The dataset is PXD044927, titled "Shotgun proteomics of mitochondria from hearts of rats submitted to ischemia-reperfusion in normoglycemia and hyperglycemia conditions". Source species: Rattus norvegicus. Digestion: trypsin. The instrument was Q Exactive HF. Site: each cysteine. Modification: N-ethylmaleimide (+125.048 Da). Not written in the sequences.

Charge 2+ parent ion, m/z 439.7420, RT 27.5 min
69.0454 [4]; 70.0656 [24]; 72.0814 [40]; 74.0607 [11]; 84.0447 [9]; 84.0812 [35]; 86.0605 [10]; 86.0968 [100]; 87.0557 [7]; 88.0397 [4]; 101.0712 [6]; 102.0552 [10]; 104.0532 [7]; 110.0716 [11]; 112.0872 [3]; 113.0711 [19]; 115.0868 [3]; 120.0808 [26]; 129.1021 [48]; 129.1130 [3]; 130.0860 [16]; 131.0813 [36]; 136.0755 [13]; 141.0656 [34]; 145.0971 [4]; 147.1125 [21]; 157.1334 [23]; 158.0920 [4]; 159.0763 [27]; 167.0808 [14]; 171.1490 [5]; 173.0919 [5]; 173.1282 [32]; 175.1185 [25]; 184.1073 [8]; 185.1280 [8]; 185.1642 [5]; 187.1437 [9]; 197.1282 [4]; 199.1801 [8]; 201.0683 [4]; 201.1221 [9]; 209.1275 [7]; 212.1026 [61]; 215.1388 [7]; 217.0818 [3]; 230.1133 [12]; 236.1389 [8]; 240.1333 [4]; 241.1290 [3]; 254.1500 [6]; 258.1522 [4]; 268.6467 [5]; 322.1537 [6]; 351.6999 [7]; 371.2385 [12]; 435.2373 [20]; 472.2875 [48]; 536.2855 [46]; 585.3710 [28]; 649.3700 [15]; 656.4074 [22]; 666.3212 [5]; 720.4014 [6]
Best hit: GTALTLM[Oxidation]R (confidence 99%)
Formula: C36H67N11O12S; Error: +0.4 ppm; Intensity explained: 52%; Backbone bonds with an ion: 6 of 7; Taxon: Rattus norvegicus; Precursor neutral mass: 877.469 Da
Peak identities:
69.0454 [4] (unassigned); 70.0656 [24] (unassigned); 72.0814 [40] (unassigned); 74.0607 [11] (immonium T); 84.0447 [9] (unassigned); 84.0812 [35] (unassigned); 86.0605 [10] (unassigned); 86.0968 [100] (immonium L/I); 87.0557 [7] (unassigned); 88.0397 [4] (unassigned); 101.0712 [6] (unassigned); 102.0552 [10] (unassigned); 104.0532 [7] (immonium M); 110.0716 [11] (unassigned); 112.0872 [3] (immonium R-NH3); 113.0711 [19] (unassigned); 115.0868 [3] (unassigned); 120.0808 [26] (unassigned); 129.1021 [48] (unassigned); 129.1130 [3] (immonium R); 130.0860 [16] (unassigned); 131.0813 [36] (a2); 136.0755 [13] (unassigned); 141.0656 [34] (b2-H2O); 145.0971 [4] (unassigned); 147.1125 [21] (unassigned); 157.1334 [23] (unassigned); 158.0920 [4] (y1-NH3); 159.0763 [27] (b2); 167.0808 [14] (unassigned); 171.1490 [5] (unassigned); 173.0919 [5] (unassigned); 173.1282 [32] (unassigned); 175.1185 [25] (y1); 184.1073 [8] (unassigned); 185.1280 [8] (unassigned); 185.1642 [5] (unassigned); 187.1437 [9] (unassigned); 197.1282 [4] (unassigned); 199.1801 [8] (unassigned); 201.0683 [4] (unassigned); 201.1221 [9] (unassigned); 209.1275 [7] (unassigned); 212.1026 [61] (b3-H2O); 215.1388 [7] (unassigned); 217.0818 [3] (unassigned); 230.1133 [12] (b3); 236.1389 [8] (unassigned); 240.1333 [4] (unassigned); 241.1290 [3] (unassigned); 254.1500 [6] (unassigned); 258.1522 [4] (unassigned); 268.6467 [5] (y4++); 322.1537 [6] (y2); 351.6999 [7] (y6-H2O++); 371.2385 [12] (y3-CH4SO); 435.2373 [20] (y3); 472.2875 [48] (y4-CH4SO); 536.2855 [46] (y4); 585.3710 [28] (y5-CH4SO); 649.3700 [15] (y5); 656.4074 [22] (y6-CH4SO); 666.3212 [5] (unassigned); 720.4014 [6] (y6)